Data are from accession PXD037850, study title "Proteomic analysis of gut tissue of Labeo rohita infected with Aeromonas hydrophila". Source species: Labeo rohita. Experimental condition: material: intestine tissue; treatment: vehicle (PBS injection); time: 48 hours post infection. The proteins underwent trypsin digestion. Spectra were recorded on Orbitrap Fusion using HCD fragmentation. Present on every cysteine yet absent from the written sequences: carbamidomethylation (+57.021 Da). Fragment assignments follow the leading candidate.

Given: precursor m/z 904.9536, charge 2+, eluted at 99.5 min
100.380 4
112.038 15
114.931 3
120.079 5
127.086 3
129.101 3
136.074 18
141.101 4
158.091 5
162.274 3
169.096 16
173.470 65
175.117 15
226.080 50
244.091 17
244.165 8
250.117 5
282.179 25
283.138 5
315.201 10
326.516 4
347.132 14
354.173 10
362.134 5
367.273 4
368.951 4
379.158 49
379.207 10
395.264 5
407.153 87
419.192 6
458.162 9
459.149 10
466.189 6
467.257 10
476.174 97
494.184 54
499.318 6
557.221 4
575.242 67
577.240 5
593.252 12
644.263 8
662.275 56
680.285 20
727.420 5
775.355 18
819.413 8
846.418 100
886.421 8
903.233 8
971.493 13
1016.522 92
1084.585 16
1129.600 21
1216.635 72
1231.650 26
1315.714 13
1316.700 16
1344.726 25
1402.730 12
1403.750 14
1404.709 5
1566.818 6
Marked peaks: y1 +R (175.117), y3 +GF (379.207), y7 (846.418), y9 +IG (1016.522), y10 +L (1129.600), y11 +S (1216.635), y12 +V (1315.714), y13 +S (1402.730), b2 +[Acetyl]-SN (244.091), b3 +Y (407.153), b4 +S (494.184), b5 +V (593.252), b6 +S (680.285), y1-NH3 (158.091), y8-NH3 (886.421), b2-H2O (226.080), b4-H2O (476.174), b5-H2O (575.242), b6-H2O (662.275), b7-H2O (775.355), a3 (379.158), a4 (466.189), F immonium (120.079), Y immonium (136.074)
Proposed peptide: [Acetyl]-SNYSVSLIGPSPWGFR
Estimated probability: 99%
Runners-up: -
Mods: acetylation on the N-terminus
Elemental formula: C84H121N21O24
Monoisotopic mass: 1807.8893 Da
Bonds covered: 9 of 15
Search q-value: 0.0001
Observed mass: 1807.893 Da
Residues whose order the peaks leave open: S1-N2, I8-G9, P10-W13, G14-F15